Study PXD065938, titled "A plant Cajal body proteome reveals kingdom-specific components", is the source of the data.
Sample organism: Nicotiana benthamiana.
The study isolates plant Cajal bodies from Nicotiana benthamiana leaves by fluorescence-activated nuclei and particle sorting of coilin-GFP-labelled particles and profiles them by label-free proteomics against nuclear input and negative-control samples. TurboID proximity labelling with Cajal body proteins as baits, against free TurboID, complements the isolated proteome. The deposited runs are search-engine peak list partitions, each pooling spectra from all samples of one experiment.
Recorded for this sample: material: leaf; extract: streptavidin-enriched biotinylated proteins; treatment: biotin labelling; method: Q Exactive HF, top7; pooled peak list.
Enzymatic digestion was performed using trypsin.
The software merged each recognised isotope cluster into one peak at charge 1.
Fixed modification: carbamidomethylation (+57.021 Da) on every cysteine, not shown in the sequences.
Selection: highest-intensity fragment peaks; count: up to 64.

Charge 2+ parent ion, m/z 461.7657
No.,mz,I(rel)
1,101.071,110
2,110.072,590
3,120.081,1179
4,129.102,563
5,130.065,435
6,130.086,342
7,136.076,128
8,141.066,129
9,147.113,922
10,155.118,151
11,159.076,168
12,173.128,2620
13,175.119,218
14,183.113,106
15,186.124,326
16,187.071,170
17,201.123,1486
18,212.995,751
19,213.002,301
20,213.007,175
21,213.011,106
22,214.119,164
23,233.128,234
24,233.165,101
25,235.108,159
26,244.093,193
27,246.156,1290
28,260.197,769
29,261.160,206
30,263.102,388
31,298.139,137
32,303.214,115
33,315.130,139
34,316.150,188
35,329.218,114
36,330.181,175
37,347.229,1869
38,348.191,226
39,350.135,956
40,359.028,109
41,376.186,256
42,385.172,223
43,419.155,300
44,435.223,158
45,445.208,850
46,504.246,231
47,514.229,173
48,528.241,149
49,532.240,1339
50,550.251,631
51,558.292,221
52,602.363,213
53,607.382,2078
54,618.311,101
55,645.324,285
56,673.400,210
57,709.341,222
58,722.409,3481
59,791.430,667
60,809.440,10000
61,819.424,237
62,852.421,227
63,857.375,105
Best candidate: ISDFLSIK 99%
Mods: none
Elemental formula: C43H71N9O13
Monoisotopic mass: 921.5171 Da
Precursor mass error: -0.3 ppm
Share of listed intensity explained: 74%
Fragment ions: F immonium (120.081) | y1-H2O+ (129.102) | y1-NH3+ (130.086) | y1+ (147.113) | a2+ (173.128) | b2-H2O+ (183.113) | b2+ (201.123) | FL-CO internal (233.165) | DF-CO internal (235.108) | y2+ (260.197) | FL internal (261.160) | DF internal (263.102) | b3-H2O+ (298.139) | b3+ (316.150) | y3-H2O+ (329.218) | FLS-H2O internal (330.181) | y3+ (347.229) | FLS internal (348.191) | SDF internal (350.135) | DFL internal (376.186) | b4-H2O+ (445.208) | b5-H2O+ (558.292) | y5+ (607.382) | b6-H2O+ (645.324) | y6+ (722.409) | y7-H2O+ (791.430) | y7+ (809.440)